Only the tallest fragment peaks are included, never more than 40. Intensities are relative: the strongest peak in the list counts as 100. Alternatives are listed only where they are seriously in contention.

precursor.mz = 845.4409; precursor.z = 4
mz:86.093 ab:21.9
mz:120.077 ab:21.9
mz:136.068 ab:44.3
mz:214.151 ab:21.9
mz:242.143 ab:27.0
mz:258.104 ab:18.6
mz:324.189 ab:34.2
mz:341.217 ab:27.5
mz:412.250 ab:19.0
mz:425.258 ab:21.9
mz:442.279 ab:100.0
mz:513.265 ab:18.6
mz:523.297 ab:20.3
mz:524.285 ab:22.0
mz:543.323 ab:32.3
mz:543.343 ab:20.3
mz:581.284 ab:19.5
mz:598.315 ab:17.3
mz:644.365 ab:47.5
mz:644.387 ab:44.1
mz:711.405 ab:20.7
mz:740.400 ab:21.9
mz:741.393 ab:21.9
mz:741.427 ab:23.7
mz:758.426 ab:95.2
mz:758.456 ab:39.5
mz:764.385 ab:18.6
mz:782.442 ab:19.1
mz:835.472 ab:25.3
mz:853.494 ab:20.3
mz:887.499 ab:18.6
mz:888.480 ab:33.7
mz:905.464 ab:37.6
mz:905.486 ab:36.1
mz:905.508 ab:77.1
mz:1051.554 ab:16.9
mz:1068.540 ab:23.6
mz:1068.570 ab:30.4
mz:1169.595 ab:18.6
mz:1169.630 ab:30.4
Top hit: QLVAEGIAAIQC(cam)GAFHNTTGGLTYFNTTPLGR, 0.90
Mods: carbamidomethylation on C12 | Molecular formula: C149H232N42O46S | Calculated monoisotopic mass: 3377.6827 Da | Error: +15.3 ppm | Intensity explained: 54% | Bonds covered: 13 of 31 | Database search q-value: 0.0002 | Species: Escherichia coli
Annotation: 214.151 a(2), 324.189 b(3)-NH3, 341.217 b(3), 412.250 b(4), 425.258 y(4)-NH3, 442.279 y(4), 523.297 b(5)-H2O, 543.323 y(5), 581.284 b(6)-NH3, 598.315 b(6), 644.365 y(6), 711.405 b(7), 740.400 y(7)-H2O, 741.393 y(7)-NH3, 758.426 y(7), 782.442 b(8), 835.472 b(9)-H2O, 853.494 b(9), 905.486 y(8), 1068.540 y(9), 1169.595 y(10)

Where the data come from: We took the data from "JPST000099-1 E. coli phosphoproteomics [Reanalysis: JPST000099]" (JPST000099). Organism(s): Escherichia coli. Cleaved with trypsin. Acquired on TripleTOF 5600.